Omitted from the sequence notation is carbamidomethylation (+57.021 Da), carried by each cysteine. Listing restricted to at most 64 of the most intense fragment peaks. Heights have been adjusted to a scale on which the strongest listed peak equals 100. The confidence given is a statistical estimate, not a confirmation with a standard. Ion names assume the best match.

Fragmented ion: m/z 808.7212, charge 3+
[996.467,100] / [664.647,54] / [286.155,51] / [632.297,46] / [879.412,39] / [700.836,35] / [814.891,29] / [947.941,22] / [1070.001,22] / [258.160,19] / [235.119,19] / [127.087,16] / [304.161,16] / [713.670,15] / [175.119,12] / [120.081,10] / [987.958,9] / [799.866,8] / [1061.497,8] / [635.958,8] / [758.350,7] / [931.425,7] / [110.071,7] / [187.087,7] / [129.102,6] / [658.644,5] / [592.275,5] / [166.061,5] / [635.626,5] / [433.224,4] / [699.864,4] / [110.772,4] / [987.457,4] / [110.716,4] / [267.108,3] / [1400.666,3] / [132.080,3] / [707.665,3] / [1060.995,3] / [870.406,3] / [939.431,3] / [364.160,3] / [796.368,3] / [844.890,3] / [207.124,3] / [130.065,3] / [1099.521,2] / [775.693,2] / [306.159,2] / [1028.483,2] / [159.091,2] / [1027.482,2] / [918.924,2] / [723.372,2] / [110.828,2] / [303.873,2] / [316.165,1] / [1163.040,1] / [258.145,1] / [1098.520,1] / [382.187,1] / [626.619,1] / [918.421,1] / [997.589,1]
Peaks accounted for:
175.119  y1 +R
304.161  y2 +E
931.425  y7
1400.666  y12
700.836  y12^2
758.350  y13^2 +D
814.891  y14^2 +L
879.412  y15^2 +E
947.941  y16^2 +H
664.647  y17^3 +P
1070.001  y18^2 +F
713.670  y18^3
1163.040  y19^2 +W
775.693  y19^3
286.155  b2 +VW
433.224  b3 +F
1060.995  b18^2
870.406  y15-18^2
939.431  y16-17^2
1061.497  y18-17^2
987.958  b17-17^2
258.160  a2
207.124  PH-28 internal
235.119  PH internal
267.108  HE internal
364.160  PHE internal
382.187  FPH internal
592.275  PHELD internal
110.071  Imm-H
120.081  Imm-F
159.091  Imm-W
Putative IDs:
1) VWFPHELDGQGARPHYTEER (0.99)
Modifications: none
Error: +0.4 ppm
Bonds covered: 11 of 19
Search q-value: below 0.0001
Measured neutral mass: 2423.142 Da

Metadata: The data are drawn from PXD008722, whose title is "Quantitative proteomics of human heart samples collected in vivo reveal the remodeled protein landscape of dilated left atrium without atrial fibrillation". Sampled organism(s): Homo sapiens. Sample details: material: right atrium biopsy; clinical group: mitral valve regurgitation; fraction: 6. The digestion used trypsin. Setup: Q Exactive, HCD.